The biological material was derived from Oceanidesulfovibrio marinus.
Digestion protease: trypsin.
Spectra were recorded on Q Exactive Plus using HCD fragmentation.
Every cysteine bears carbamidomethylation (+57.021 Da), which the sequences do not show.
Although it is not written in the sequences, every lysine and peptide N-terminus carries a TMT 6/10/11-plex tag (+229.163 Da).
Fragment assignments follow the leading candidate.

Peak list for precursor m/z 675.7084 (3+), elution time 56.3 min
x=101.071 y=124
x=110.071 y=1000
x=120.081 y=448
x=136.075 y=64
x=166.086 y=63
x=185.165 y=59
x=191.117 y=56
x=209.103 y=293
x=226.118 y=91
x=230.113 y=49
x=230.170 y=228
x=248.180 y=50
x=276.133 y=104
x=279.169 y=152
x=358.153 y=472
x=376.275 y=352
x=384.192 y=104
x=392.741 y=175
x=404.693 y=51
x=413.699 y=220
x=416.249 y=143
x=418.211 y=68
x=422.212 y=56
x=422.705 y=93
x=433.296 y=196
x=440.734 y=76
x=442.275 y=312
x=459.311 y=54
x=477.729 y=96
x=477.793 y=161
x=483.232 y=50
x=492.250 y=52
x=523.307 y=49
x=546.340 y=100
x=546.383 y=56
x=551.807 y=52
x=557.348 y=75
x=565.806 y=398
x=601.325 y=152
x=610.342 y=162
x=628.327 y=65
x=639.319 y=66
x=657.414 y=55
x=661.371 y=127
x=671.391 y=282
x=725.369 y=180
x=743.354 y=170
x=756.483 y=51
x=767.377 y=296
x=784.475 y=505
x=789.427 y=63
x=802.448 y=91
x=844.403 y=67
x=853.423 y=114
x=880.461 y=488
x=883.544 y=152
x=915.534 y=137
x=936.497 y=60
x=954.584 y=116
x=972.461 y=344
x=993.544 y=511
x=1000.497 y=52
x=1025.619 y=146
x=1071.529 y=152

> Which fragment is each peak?
y1 376.275, y2 523.307, y3 610.342, y4 725.369, y5 853.423, y6 1000.497, y7 1071.529, b3 557.348, b4 671.391, b5 784.475, b6 883.544, b7 954.584, b8 1025.619, y2-64 459.311, y3-64 546.340, y4-64 661.371, y5-64 789.427, y5-18^2 418.211, y6-64 936.497, a5 756.483, Imm-Q 101.071, Imm-F 120.081, tag ion 230.170

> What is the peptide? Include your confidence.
{"LVDNLVAAFQDSM[Oxidation]K": "99%"}

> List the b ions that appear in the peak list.
b3, b4, b5, b6, b7 and b8.

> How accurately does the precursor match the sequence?
We calculate m/z 675.7079, so the error is +0.8 ppm.